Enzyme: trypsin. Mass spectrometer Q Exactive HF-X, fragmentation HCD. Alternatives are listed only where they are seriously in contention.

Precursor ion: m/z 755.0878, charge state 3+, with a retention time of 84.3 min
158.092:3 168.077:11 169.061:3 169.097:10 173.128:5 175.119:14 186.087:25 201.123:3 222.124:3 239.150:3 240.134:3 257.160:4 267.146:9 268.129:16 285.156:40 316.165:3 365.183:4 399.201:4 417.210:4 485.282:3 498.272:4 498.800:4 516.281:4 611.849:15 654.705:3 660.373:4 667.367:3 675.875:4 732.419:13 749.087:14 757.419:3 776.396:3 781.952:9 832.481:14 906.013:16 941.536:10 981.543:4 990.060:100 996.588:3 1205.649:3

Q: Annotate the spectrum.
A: y18²⁺ (990.06); b3 (285.16); b2 (186.09); y16²⁺ (906.01); b3-NH3 (268.13); y11²⁺ (611.85); y15²⁺ (832.48); p-H2O³⁺ (749.09); y1 (175.12); y13²⁺ (732.42); b2-H2O (168.08); y17²⁺ (941.54); PA internal (169.10); b3-H2O (267.15); y14²⁺ (781.95); TV-CO internal (173.13); y18³⁺ (660.37); y12²⁺ (675.88); y9²⁺ (498.80); y18-NH3²⁺ (981.54); a3 (257.16); b4-NH3 (365.18); PAFT internal (417.21); PAFTV internal (516.28); b2-NH3 (169.06); y11-NH3 (1205.65); PAF internal (316.17); y9 (996.59); TV internal (201.12); a2 (158.09); y12-NH3²⁺ (667.37)

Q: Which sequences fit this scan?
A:
* QGVPAFTVLQPEGPLAVLRDR (99%)